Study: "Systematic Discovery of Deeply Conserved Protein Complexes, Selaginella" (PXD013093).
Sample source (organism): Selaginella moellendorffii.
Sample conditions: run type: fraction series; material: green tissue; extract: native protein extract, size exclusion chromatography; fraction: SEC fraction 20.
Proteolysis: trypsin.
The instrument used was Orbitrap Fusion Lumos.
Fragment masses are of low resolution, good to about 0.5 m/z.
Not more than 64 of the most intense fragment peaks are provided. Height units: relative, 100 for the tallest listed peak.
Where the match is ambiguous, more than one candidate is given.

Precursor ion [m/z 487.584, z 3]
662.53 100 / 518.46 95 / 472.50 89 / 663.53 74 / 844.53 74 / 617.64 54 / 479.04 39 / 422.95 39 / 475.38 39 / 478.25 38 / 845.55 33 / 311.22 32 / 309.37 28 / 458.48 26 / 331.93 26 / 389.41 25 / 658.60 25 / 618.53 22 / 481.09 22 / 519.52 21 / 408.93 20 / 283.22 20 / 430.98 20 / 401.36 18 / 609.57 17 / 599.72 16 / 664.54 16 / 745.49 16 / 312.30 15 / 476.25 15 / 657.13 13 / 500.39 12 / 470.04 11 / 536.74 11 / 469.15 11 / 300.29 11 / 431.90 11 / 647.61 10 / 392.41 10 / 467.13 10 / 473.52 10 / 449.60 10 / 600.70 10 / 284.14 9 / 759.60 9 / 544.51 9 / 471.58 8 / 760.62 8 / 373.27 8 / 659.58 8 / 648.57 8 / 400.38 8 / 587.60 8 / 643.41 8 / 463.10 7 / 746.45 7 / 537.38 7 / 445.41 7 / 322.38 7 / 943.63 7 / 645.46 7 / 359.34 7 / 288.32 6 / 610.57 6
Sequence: VTHYEDVVETLR
Probability correct: 0.99
Elemental formula: C64H101N17O22 | Theoretical neutral mass: 1459.7307 Da | Bond coverage: 6 of 11 | Source protein: NAD-dependent epimerase/dehydratase domain-containing protein (SELMODRAFT_154000, D8SBJ5) | Residues: 256-267 | Species: Selaginella moellendorffii | Neutral mass: 1459.730 Da | Stretches of unproven order: V1-Y4, E5-D6, L11-R12
Peaks accounted for: y2+ 288.32, y3+ 389.41, y4+ 518.46, y5+ 617.64, y5++ 309.37, y8++ 481.09, b6+ 745.49, b6++ 373.27, b7+ 844.53, b7++ 422.95, b8+ 943.63, b8++ 472.50, b9++ 536.74, b10++ 587.60, y4-H2O+ 500.39, y4+ isotope 519.52, y5+ isotope 618.53, b6+ isotope 746.45, b7+ isotope 845.55